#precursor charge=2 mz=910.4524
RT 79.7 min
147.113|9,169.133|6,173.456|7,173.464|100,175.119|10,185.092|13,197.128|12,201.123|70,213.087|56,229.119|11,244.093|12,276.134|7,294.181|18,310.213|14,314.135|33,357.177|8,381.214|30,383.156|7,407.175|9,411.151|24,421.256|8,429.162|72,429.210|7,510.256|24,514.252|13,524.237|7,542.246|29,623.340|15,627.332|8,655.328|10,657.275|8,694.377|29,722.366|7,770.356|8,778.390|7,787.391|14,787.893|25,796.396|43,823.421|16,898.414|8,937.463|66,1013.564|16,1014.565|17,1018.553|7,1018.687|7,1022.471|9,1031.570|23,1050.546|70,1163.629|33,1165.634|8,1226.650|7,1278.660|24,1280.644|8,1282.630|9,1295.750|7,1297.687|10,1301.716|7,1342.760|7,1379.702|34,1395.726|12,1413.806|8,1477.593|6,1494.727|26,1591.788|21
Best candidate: DLPDTDLLNEALESFK
Confidence: 0.99
Elemental formula: C80H126N18O30
Monoisotopic mass: 1818.8887 Da
Error: +0.8 ppm
Intensity explained: 68%
Backbone bonds with an ion: 14 of 15
Residues the ladder does not order: D1-L2
Peak identities: y1 = 147.113, int PD-CO = 185.092, a2 = 201.123, int PD = 213.087, b2 = 229.119, int NE = 244.093, y2 = 294.181, int PDT = 314.135, int LNE = 357.177, y3 = 381.214, int PDTD = 429.162, y4 = 510.256, a5 = 514.252, b5-H2O = 524.237, b5 = 542.246, y5 = 623.340, int PDTDLL = 655.328, b6 = 657.275, y6 = 694.377, b7 = 770.356, y14-H2O(2+) = 787.391, y14-H2O(2+) 13C = 787.893, y14(2+) = 796.396, y7 = 823.421, y8 = 937.463, y9 = 1050.546, y10 = 1163.629, y11 = 1278.660, y12 = 1379.702, y13 = 1494.727, y14 = 1591.788

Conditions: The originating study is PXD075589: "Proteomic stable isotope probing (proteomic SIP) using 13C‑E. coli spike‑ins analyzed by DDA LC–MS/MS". Recorded for this sample: organism: mouse gut microbiome with Escherichia coli spike-in; material: feces peptides spiked with E. coli peptides; treatment: 13C-labeled E. coli peptide spike-in; dose: 2 atom% 13C. Protein digestion was performed with trypsin. Tandem mass spectra were obtained on Orbitrap Fusion by means of HCD fragmentation.